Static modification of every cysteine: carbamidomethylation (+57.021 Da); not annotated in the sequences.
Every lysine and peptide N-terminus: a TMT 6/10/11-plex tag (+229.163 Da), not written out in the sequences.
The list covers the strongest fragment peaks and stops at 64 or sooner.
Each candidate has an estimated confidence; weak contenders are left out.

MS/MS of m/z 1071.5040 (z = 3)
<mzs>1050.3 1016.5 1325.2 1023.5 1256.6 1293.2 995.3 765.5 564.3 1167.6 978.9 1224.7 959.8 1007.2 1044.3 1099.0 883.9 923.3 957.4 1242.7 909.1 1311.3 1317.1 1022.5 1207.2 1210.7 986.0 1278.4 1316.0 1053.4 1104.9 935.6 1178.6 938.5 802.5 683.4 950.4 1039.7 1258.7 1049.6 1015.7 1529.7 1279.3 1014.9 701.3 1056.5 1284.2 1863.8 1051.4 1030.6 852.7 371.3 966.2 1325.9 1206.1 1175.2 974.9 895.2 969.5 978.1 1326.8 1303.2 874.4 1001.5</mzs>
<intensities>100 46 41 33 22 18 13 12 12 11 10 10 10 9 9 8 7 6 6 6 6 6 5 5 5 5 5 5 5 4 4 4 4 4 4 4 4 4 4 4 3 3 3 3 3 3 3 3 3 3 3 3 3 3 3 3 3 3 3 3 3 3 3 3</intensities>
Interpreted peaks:
* 564.3 = y5
* 701.3 = y6
* 1167.6 = y10
* 978.1 = y18^2
* 1099.0 = y20^2
* 1206.1 = y22^2
* 802.5 = b6
* 1016.5 = b8
* 1258.7 = b10
* 1529.7 = b12
* 765.5 = b12^2
* 852.7 = b14^2
* 909.1 = b15^2
* 966.2 = b17^2
* 1023.5 = b18^2
* 1178.6 = b20^2
* 1207.2 = b21^2
* 1256.6 = b22^2
* 1325.2 = b23^2
* 959.8 = b25^3
* 978.9 = b26^3
* 683.4 = y6-H2O
Putative IDs:
1. ASEVGEVDLERDSSLGGDYM(ox)GVHPMGLF [0.90]
Modifications: oxidation on M20
Formula: C135[13C]4H215N34[15N]O48S2
Matched intensity: 46%
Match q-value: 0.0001
Protein: Bile acid-CoA:amino acid N-acyltransferase (Baat, Q63276)
Residues: 52-79
Taxon: Rattus norvegicus
Order not shown by the fragments: A1-E6, V7-D8, L9-E10, R11-D12, Y19-M20, P24-M25, L27-F28

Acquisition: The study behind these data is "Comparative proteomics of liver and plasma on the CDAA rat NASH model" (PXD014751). The sample was sourced from Rattus norvegicus. Rats were fed a choline-deficient L-amino acid-defined (CDAA) diet with cholesterol to induce NASH or a choline-supplemented (CSAA) control diet, and liver and plasma were profiled by TMT proteomics at 12 weeks to find fibrosis-predictive plasma biomarkers. Healthy and diseased animals were distributed equally across TMT plexes, and the results were integrated with liver RNA-Seq and histology. Recorded for this sample: strain: Han Wistar (RjHan:WI); time: 12 weeks on diet; diet: CDAA and CSAA animals mixed in one TMT plex. Enzyme used for proteolysis: trypsin. Fragmentation by CID; spectra measured on Orbitrap Fusion Lumos. The fragment scans are low resolution (about ±0.5 m/z).